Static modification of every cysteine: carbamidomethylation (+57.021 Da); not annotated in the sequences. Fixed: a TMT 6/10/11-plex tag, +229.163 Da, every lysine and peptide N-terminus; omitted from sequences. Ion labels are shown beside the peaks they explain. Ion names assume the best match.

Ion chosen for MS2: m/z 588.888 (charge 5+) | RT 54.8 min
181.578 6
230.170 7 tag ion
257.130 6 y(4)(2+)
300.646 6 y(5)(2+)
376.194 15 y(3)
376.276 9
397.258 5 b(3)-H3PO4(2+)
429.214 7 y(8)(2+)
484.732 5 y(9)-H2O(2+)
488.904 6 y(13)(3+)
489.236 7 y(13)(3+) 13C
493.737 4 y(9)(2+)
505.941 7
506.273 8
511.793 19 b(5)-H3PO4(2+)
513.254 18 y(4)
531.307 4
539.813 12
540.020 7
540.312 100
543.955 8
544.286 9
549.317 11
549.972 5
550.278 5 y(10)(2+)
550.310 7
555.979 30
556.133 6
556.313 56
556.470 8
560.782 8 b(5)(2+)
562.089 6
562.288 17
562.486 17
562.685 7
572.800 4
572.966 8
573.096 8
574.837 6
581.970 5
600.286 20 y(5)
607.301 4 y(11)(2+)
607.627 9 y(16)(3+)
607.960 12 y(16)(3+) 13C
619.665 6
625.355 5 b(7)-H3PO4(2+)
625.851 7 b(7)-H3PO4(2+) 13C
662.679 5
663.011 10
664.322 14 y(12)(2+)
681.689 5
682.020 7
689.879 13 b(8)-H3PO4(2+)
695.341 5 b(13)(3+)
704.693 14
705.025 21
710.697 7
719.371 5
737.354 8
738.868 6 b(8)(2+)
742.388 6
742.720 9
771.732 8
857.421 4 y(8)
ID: KHS(+79.97)NDINEHNNIEGSLSHSNR 0.99
Mods: phosphorylation on S3; Molecular formula: C112[13C]8H193N38[15N]2O44P; Calculated monoisotopic mass: 2939.4041 Da; Bonds covered: 10 of 20; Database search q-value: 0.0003; Source protein: Uncharacterized protein (PF3D7_0724100, Q8IBL1); Protein positions: 501-521; Neutral mass: 2939.404 Da; Order taken from the database: K1-D5, I6-E8, G14-L16, S19-R21

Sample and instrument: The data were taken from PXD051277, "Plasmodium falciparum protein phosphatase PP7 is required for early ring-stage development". Sample species: Plasmodium falciparum 3D7. Recorded for this sample: strain: 3D7 DiCre PP7-HA:loxP; material: schizonts (saponin-lysed parasite pellet); medium: RPMI 1640 with Albumax II in human erythrocytes; extract: SMOAC phosphopeptide enrichment, basic reversed-phase fractionation; tmt channels: vehicle (DMSO) vs rapamycin-induced PP7 disruption, 5 each; fraction: fraction 4. Digestion was done with trypsin. Setup: Orbitrap Eclipse, CID.